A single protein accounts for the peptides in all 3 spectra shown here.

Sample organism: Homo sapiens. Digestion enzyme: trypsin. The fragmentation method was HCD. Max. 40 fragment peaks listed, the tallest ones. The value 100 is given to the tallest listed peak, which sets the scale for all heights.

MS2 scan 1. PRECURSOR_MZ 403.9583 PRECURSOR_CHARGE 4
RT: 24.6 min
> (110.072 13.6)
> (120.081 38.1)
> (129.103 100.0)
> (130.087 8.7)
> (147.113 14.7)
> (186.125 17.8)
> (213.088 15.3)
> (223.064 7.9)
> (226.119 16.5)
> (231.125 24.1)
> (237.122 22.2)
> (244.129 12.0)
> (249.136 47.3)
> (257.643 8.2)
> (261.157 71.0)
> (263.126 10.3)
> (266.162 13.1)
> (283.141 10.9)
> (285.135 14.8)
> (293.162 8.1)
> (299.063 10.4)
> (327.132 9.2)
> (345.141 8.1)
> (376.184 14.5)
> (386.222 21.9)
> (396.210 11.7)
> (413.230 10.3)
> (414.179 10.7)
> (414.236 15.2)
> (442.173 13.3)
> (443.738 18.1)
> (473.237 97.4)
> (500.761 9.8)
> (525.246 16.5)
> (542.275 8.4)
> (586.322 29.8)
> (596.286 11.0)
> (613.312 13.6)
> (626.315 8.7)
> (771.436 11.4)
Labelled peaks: 129.103 is y_1-H2O, 473.237 is y_4, 261.157 is y_2, 249.136 is b_2-NH3, 120.081 is immonium F, 586.322 is y_5, 237.122 is y_4++, 386.222 is y_7++, 443.738 is y_8++, 186.125 is GK internal, 525.246 is b_4-NH3, 213.088 is PD internal, 414.236 is N(+0.98)GKL internal, 285.135 is HF internal, 147.113 is y_1, 376.184 is y_3, 613.312 is b_5, 110.072 is immonium H, 266.162 is b_2, 244.129 is y_2-NH3, 771.436 is y_7, 596.286 is b_5-NH3, 414.179 is HFE internal, 263.126 is b_4-NH3++, 413.230 is b_3, 500.761 is y_9++, 327.132 is PDN internal, 130.087 is y_1-NH3, 542.275 is b_4
Plausible peptides: {"KHFEANN(+0.98)GKLPDNK": "98%"}

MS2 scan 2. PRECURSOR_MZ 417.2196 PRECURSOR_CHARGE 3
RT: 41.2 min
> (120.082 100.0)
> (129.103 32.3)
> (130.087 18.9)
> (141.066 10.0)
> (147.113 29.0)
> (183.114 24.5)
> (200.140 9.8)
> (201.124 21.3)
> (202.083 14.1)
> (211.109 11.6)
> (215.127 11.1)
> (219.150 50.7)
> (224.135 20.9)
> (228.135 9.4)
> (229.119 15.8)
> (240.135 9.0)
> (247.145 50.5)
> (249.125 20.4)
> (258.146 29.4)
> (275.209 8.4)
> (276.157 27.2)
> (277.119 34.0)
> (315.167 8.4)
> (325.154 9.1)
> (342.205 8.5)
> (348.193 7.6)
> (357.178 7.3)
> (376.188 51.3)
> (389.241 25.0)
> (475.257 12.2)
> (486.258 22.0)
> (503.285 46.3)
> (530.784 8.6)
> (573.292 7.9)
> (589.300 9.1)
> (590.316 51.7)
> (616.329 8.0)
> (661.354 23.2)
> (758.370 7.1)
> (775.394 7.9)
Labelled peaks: 120.082 is immonium F, 590.316 is y_5, 376.188 is b_3, 219.150 is a_2, 247.145 is b_2, 503.285 is y_4, 277.119 is FE internal, 129.103 is y_1-H2O, 258.146 is y_2-H2O, 147.113 is y_1, 276.157 is y_2, 389.241 is y_3, 661.354 is y_6, 486.258 is y_4-NH3, 201.124 is EV-CO internal, 249.125 is FE-CO internal, 130.087 is y_1-NH3, 229.119 is EV internal, 202.083 is SN internal, 475.257 is b_4, 211.109 is EV-H2O internal, 200.140 is NL-CO internal, 228.135 is NL internal, 589.300 is b_5, 315.167 is SNL internal, 775.394 is y_7, 573.292 is y_5-NH3, 348.193 is a_3, 357.178 is NLE internal, 758.370 is y_7-NH3
Plausible peptides: {"VFEVNASNLEK": "99%"}

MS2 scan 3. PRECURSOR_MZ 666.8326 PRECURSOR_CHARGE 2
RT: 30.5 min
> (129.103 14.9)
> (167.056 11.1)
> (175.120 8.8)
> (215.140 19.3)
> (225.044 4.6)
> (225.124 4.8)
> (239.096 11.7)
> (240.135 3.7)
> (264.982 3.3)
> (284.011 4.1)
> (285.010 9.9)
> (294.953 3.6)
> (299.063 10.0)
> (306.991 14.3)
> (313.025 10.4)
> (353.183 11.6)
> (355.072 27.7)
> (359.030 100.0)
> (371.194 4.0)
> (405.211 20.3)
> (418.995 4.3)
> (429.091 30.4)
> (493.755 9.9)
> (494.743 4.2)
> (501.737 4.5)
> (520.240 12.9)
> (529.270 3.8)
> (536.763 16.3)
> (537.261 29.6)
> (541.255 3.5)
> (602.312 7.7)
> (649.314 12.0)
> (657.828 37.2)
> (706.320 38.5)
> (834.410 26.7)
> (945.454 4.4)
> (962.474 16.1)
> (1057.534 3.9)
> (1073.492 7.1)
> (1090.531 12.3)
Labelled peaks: 706.320 is y_5, 657.828 is parent-H2O++, 537.261 is y_8-NH3++, 834.410 is y_6, 405.211 is y_3, 215.140 is a_2, 536.763 is y_8-H2O++, 962.474 is y_7, 520.240 is y_4, 1090.531 is y_8, 353.183 is b_3-H2O, 175.120 is y_1, 602.312 is y_9++, 225.124 is b_2-H2O, 945.454 is y_7-NH3, 371.194 is b_3
Plausible peptides: {"EIQQKWDTER": "99%"}

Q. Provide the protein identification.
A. Leucine--tRNA ligase, cytoplasmic (LARS1, Q9P2J5).

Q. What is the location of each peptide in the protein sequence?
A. EIQQKWDTER (19-28), VFEVNASNLEK (29-39), KHFEANNGKLPDNK (957-970).

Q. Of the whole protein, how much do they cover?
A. The sequence coverage is 35 of 1176 residues, equal to 3%.